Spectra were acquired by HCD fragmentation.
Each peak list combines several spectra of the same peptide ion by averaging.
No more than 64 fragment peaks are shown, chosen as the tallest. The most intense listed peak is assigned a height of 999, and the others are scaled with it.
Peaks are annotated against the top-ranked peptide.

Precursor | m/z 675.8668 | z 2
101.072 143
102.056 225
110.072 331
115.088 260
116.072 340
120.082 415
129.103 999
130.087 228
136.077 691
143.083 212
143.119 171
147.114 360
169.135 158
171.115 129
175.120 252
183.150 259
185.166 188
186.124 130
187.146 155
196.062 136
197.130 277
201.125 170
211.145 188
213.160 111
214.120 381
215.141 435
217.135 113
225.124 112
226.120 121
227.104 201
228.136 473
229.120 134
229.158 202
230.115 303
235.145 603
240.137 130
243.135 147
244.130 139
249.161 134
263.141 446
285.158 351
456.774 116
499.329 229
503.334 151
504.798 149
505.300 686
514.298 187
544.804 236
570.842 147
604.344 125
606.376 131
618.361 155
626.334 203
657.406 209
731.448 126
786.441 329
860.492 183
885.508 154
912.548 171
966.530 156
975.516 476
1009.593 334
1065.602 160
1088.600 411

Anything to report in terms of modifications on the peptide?
None.

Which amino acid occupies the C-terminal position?
That is arginine (R).

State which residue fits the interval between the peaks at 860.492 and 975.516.
The peaks are 115.024 apart, matching aspartate (D) with residue mass 115.027.

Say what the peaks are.
y1+ at 175.12 | y4+ at 503.33 | y5+ at 618.36 | y6+ at 731.45 | y7+ at 860.49 | y8+ at 975.52 | y9+ at 1088.60 | y9++ at 544.80 | y10++ at 626.33 | b2+ at 263.14 | a2+ at 235.15 | imm E at 102.06 | imm Y at 136.08

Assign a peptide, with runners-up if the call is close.
VYIDEIDKISR (prob. 99%)

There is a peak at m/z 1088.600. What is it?
mz=1088.600; ion=y9+; description=the last 9 residues (IDEIDKISR), charge 1+

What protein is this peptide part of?
ATP-dependent Clp protease ATP-binding subunit ClpX (clpX, P0A6H1), residues 181 to 191.

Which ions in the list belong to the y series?
y1, y4, y5, y6, y7, y8, y9 and y10.

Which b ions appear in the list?
b2.